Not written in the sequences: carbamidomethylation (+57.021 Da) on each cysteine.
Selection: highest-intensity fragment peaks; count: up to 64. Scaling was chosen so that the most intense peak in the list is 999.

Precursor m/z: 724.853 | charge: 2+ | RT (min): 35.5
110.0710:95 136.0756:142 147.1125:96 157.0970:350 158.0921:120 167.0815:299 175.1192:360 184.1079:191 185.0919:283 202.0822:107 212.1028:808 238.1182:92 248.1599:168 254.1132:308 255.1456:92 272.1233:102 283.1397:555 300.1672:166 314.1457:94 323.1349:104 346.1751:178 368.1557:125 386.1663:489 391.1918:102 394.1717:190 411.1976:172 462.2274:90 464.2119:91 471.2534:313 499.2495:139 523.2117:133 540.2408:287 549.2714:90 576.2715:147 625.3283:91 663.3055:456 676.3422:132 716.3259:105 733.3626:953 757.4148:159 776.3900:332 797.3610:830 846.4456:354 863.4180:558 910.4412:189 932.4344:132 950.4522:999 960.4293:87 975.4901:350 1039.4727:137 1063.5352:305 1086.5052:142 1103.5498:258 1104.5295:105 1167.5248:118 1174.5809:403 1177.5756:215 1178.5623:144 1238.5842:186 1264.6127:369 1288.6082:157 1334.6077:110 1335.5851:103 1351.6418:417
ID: PSSNLSSLSNASER - confident
Matched intensity: 45% | From protein: Bromodomain-containing protein 9 (BRD9, Q9H8M2) | Location: 546-559 | Species: Homo sapiens | Measured neutral mass: 1447.691 Da | Order not shown by the fragments: S12-E13
Interpreted peaks: 157.0970 -> a2; 158.0921 -> y1-NH3; 167.0815 -> b2-H2O; 175.1192 -> y1; 185.0919 -> b2; 202.0822 -> int. SN; 254.1132 -> b3-H2O; 272.1233 -> b3; 368.1557 -> b4-H2O; 386.1663 -> b4; 391.1918 -> y3; 462.2274 -> y4; 471.2534 -> a5; 499.2495 -> b5; 576.2715 -> y5; 663.3055 -> y6; 776.3900 -> y7; 863.4180 -> y8; 932.4344 -> y9-H2O; 950.4522 -> y9; 1063.5352 -> y10; 1177.5756 -> y11; 1264.6127 -> y12; 1334.6077 -> y13-NH3; 1351.6418 -> y13

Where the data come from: The sample was obtained from Homo sapiens. Sample conditions: clinical group: histologically normal; time: adult; material: B cells; extract: basic reversed-phase peptide fractionation; method: basic reversed-phase fractionation, LTQ Orbitrap Elite; fraction: 02. The proteins underwent trypsin digestion. Fragmented by HCD.